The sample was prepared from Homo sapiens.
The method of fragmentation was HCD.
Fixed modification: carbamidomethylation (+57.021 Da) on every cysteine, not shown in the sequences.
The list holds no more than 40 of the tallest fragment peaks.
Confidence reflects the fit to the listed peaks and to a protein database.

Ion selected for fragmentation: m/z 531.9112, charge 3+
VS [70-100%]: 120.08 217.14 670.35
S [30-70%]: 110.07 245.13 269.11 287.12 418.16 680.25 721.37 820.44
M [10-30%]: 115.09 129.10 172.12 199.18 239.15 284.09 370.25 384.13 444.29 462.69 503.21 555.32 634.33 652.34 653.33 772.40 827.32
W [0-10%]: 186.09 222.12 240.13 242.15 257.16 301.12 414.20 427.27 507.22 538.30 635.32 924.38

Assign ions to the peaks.
y2 287.12 | y3 418.16 | y5 680.25 | y6 827.32 | y7 924.38 | y7++ 462.69 | b2 257.16 | b3 370.25 | b4 427.27 | b5 555.32 | b6 670.35 | y2-H2O 269.11 | b2-H2O 239.15 | b2-NH3 240.13 | b2-H2O++ 120.08 | b5-NH3 538.30 | b6-H2O 652.34 | b6-NH3 653.33 | GQ internal 186.09 | PF-CO internal 217.14 | QL internal 242.15 | PF internal 245.13 | GQD internal 301.12 | DMH internal 384.13 | LGQD internal 414.20 | DPFF internal 507.22 | Imm-H 110.07

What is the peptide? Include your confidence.
  KQLGQDPFFDMHM (prob. 0.99)

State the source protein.
Ribulose-phosphate 3-epimerase (RPE, Q96AT9), residues 59 to 71; the same sequence is also encoded elsewhere (other genes: 1).

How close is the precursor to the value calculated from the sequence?
Theory gives m/z 531.9111; the error is then +0.1 ppm.

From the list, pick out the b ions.
b2, b3, b4, b5 and b6.

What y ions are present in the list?
y2, y3, y5, y6 and y7.